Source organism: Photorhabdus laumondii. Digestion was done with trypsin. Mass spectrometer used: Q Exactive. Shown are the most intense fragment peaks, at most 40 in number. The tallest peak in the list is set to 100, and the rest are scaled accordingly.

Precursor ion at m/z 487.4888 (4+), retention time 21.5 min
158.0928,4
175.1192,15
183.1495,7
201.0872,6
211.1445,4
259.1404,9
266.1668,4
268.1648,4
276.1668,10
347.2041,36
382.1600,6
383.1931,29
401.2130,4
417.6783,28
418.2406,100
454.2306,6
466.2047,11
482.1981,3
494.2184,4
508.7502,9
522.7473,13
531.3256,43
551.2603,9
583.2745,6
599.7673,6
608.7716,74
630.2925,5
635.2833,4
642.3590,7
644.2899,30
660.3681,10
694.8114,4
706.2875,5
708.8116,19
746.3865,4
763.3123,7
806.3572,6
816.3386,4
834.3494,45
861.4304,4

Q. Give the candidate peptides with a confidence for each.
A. AGTHDSHGAPLGDAEIAATR
Est. probability: 0.99
Could also be: none in contention

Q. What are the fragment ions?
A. y1-NH3 158.0928, y1 175.1192, internal-PL-CO 183.1495, internal-AE 201.0872, internal-PL 211.1445, y2-NH3 259.1404, y5++ 266.1668, internal-PLG 268.1648, y2 276.1668, y3 347.2041, b8++ 382.1600, internal-PLGD 383.1931, y4-NH3 401.2130, b9++ 417.6783, y4 418.2406, internal-PLGDA 454.2306, b10++ 466.2047, b5 482.1981, b11++ 522.7473, y5 531.3256, b12++ 551.2603, internal-PLGDAE 583.2745, b13-H2O++ 599.7673, b13++ 608.7716, b14-H2O++ 635.2833, y6-H2O 642.3590, b14++ 644.2899, y6 660.3681, b7 706.2875, b15++ 708.8116, b8 763.3123, a9 806.3572, b9-H2O 816.3386, b9 834.3494

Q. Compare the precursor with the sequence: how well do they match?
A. From the calculated m/z, 487.4883, an error of +1.0 ppm follows.

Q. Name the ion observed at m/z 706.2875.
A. The signal at m/z 706.2875 corresponds to b7, namely the first 7 residues (AGTHDSH), charge 1+.

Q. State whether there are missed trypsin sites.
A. Missed cleavages: none.